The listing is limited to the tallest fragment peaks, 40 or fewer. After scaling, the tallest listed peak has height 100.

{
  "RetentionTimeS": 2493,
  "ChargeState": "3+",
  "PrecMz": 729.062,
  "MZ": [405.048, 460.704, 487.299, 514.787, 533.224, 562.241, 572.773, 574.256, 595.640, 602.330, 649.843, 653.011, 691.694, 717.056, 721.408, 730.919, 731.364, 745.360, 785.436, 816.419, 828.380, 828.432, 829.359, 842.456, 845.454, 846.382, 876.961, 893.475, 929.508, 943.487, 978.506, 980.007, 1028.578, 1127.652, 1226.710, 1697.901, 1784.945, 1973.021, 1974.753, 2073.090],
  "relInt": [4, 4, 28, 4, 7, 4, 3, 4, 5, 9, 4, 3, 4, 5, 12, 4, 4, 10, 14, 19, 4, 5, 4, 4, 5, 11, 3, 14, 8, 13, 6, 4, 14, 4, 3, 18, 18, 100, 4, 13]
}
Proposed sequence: IVSTSQEVDVVVLDVDPSKR, almost certain, 99%
Modifications: none
Calculated mass: 2184.1638 Da
Share of listed intensity explained: 66%
Backbone bonds with an ion: 13 of 19
Protein match: 30S ribosomal protein S1 (CCNA_03702, A0A0H3CCW5)
Location: 331-350
Matched peaks:
1973.02	y18
487.30	y4
816.42	y7
1784.95	y16
1697.90	y15
785.44	y14^2
1028.58	y9
943.49	y17^2
745.36	b7
602.33	y5
929.51	y8
978.51	y18-NH3^2
514.79	y9^2
1127.65	y10
1226.71	y11

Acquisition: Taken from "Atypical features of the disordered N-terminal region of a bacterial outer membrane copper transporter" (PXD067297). Taxon: Caulobacter vibrioides NA1000. Recorded for this sample: strain: NA1000; medium: PYE. For digestion, trypsin was used. The mass spectrometer was timsTOF Pro.